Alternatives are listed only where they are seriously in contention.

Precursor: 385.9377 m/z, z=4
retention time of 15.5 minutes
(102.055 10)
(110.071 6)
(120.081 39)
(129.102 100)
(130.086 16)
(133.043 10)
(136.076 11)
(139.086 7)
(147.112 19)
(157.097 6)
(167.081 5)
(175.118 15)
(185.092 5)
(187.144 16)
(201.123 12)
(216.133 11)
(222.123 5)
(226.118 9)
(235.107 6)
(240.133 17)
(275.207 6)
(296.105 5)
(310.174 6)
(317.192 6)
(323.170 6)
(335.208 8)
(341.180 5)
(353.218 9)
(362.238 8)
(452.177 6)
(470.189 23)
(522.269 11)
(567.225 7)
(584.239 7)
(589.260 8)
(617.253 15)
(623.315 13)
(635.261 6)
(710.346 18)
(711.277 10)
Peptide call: VEDKDFPSTC[Carbamidomethyl]SKK - confident
Bonds covered: 6 of 12; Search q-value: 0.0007; Source protein: Basic helix-loop-helix ARNT-like protein 1 (BMAL1, O00327); Protein positions: 260-272; Organism: Homo sapiens; Measured neutral mass: 1539.722 Da
Labelled peaks:
| m/z | ion |
|---|---|
| 102.055 | immonium E |
| 120.081 | immonium F |
| 129.102 | y1-H2O |
| 130.086 | y1-NH3 |
| 133.043 | immonium C(cam) |
| 147.112 | y1 |
| 201.123 | a2 |
| 275.207 | y2 |
| 362.238 | y3 |
| 522.269 | y4 |
| 623.315 | y5 |
| 710.346 | y6 |

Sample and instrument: This one is from Homo sapiens. Proteins were digested with trypsin. The spectra come from Q Exactive, and fragmentation was by HCD.